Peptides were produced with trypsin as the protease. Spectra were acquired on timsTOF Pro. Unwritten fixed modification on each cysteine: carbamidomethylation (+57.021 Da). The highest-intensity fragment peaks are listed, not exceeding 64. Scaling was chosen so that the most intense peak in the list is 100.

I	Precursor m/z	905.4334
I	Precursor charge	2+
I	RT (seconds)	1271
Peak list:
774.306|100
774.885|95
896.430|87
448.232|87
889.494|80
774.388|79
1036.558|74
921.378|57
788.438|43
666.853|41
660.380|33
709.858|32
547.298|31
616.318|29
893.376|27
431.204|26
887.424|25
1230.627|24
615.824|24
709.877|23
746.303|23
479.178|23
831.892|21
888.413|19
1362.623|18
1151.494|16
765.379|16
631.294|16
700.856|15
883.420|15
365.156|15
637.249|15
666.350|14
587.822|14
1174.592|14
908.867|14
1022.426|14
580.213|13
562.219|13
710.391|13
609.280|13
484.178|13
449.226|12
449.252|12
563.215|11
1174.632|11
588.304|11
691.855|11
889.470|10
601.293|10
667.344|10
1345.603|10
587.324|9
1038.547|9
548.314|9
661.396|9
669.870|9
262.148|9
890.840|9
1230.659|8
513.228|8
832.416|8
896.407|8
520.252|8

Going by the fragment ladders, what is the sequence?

The precursor appears at m/z 905.4334 with charge 2+; its neutral mass is 1808.852 Da.

y ladder, read from the C-terminal end, beginning with water plus a proton (19.018):
y2 262.148: +243.130 = a mass that would fit D + K, or R + S
y3 448.232: +186.084 = W
y4 547.298: +99.066 = V
y5 660.380: +113.082 = L/I
y6 788.438: +128.058 = Q
y7 889.494: +101.056 = T
y8 1036.558: +147.064 = F
y10 1230.627: +194.069 = a mass that would fit G + H
MH+ exceeds the last y ion by 579.23, corresponding to residues not identified by this step

b-ion ladder, read starting at the N-terminus, from a single proton (1.007):
b? 479.178: +478.171 = residues not identified by this step
b? 637.249: +158.071 = a mass that would fit A + S, or G + T
b? 774.306: +137.057 = H
b? 921.378: +147.072 = F
b? 1022.426: +101.048 = T
b? 1362.623: +340.197 = residues not identified by this step
Subtract the last b ion from the whole peptide (MH+, less water): 429.23 = residues not identified by this step

Across the two ladders, b 479.178 to the complement of y 1230.627: 101.06 = T
Across the two ladders, b 637.249 to the complement of y 1230.627: 57.01 = G

These steps get as far as <478.171>TGHFTQLVW<243.130>, leaving the gaps open. Each L may be isoleucine.

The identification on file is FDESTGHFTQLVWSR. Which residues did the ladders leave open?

478.171: FDES, 478.170 by calculation
243.130: SR, 243.133 by calculation
Total: 1808.848 Da calculated, 1808.852 Da from the precursor.

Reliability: 99%
Matched peaks: y2 at 262.148; y3 at 448.232; y4 at 547.298; y5 at 660.380; y6 at 788.438; y7 at 889.494; y8 at 1036.558; y10 at 1230.627; y10++ at 615.824; y11++ at 666.350; y12++ at 709.858; y13++ at 774.388; y14++ at 831.892; b4 at 479.178; b6 at 637.249; b7 at 774.306; b8 at 921.378; b9 at 1022.426; b12 at 1362.623; y3-NH3 at 431.204; y12-H2O++ at 700.856; y13-H2O++ at 765.379; b5-H2O at 562.219; b12-NH3 at 1345.603; a8 at 893.376; p-H2O++ at 896.430; y13++ M+1 at 774.885